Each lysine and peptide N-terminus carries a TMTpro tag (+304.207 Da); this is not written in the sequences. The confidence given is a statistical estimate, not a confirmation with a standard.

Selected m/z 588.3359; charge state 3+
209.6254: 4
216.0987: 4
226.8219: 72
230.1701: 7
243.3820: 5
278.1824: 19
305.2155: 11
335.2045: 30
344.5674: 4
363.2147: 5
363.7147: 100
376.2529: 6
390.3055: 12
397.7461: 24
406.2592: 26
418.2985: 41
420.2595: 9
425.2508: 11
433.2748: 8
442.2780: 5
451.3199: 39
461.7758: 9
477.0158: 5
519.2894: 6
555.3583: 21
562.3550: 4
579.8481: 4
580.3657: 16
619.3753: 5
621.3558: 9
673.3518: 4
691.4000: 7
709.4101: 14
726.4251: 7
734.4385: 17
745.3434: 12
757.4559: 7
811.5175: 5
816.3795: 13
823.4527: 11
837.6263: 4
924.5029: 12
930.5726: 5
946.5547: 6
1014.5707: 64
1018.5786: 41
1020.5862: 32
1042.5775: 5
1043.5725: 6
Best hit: IHNGLTNEEK
Probability correct: 0.99
Other candidates: none
Modifications: only the fixed ones
Explained intensity: 47%
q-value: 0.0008
Source protein: GTP cyclohydrolase 1 (folE, Q6MK87)
Protein's organism: Bdellovibrio bacteriovorus
Identified fragments:
451.32  y1
580.37  y2
709.41  y3
823.45  y4
924.50  y5
519.29  y6++
673.35  y9++
418.30  b1
555.36  b2
278.18  b2++
335.20  b3++
726.43  b4
363.71  b4++
420.26  b5++
562.36  y2-H2O
691.40  y3-H2O
461.78  b6-H2O++
390.31  a1
216.10  int. TN
305.22  tag ion

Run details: enzyme=trypsin. The spectra were recorded on Orbitrap Fusion Lumos.